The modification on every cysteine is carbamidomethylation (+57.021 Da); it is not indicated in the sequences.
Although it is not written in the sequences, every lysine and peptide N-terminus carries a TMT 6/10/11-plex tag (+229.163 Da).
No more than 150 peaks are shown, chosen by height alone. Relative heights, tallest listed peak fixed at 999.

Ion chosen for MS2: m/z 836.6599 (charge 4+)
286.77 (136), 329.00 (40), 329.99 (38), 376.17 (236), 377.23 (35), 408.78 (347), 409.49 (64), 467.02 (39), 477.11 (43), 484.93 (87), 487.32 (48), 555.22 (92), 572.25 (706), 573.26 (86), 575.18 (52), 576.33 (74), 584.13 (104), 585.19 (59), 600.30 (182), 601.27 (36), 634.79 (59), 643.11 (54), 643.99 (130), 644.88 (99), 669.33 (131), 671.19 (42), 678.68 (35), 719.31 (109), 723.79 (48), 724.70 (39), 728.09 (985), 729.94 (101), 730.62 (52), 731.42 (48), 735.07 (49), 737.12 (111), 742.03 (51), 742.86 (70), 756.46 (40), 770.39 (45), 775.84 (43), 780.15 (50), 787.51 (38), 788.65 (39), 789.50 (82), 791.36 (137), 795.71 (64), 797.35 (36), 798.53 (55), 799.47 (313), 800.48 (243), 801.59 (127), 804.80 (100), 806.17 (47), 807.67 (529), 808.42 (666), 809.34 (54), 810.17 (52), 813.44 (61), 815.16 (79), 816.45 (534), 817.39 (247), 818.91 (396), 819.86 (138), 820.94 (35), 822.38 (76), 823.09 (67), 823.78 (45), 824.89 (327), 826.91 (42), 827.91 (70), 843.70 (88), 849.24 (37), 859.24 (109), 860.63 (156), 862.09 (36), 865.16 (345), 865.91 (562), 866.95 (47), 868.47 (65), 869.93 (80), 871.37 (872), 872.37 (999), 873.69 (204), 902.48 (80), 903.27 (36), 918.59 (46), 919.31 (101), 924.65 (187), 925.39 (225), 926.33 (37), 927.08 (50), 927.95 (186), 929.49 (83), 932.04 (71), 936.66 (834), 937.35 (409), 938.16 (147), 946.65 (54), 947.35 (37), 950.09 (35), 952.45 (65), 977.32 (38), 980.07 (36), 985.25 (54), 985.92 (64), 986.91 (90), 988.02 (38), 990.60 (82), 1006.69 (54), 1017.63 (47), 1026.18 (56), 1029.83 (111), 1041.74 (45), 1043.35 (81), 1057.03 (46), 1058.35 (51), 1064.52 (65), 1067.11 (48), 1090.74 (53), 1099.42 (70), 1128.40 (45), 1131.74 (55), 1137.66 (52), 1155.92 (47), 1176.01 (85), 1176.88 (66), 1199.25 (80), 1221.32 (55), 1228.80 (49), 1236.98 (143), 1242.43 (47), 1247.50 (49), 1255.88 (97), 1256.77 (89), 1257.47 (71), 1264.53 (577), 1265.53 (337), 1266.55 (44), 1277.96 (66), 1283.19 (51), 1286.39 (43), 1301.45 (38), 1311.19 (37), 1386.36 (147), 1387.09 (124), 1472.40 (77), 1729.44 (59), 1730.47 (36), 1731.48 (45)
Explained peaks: 376.17 y1 +K, 572.25 y3 +PV, 286.77 y3++, 719.31 y4 +F, 816.45 y5 +P, 408.78 y5++, 807.67 y13++, 872.37 y14++ +E, 936.66 y15++ +Q, 985.92 y16++ +V, 1029.83 y17++ +S, 1236.98 y21++, 671.19 b4, 871.37 b6 +AE, 484.93 b7++ +P, 1128.40 b8 +C, 600.30 b9++ +A, 1286.39 b10 +S, 865.16 b14++, 1264.53 b22++, 1386.36 b24++ +PF, 555.22 y3-NH3, 377.23 y1 iso1, 573.26 y3 iso1, 817.39 y5 iso1
Best candidate: SPQEAEPCASSVQEPANGEDQSPFPVK - 90%
Modifications: only the fixed ones
Calculated monoisotopic mass: 3342.6080 Da
Precursor error: +0.7 ppm
Explained intensity: 38%
Protein: Capping protein inhibiting regulator of actin like (Cracdl, E9Q3M9)
Location: 867-893
Neutral mass: 3342.610 Da

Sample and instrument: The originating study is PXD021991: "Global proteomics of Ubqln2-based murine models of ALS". The study covers Homo sapiens and Mus musculus. Sample details: material: hippocampus; tmt channels: Ubqln2 knockout and wild type littermates mixed; method: TMT10-plex SPS-MS3, Orbitrap Fusion; fraction: 8. Digestion: trypsin. The fragments were produced by CID. Low-resolution MS/MS; allow 0.5 m/z on fragment masses.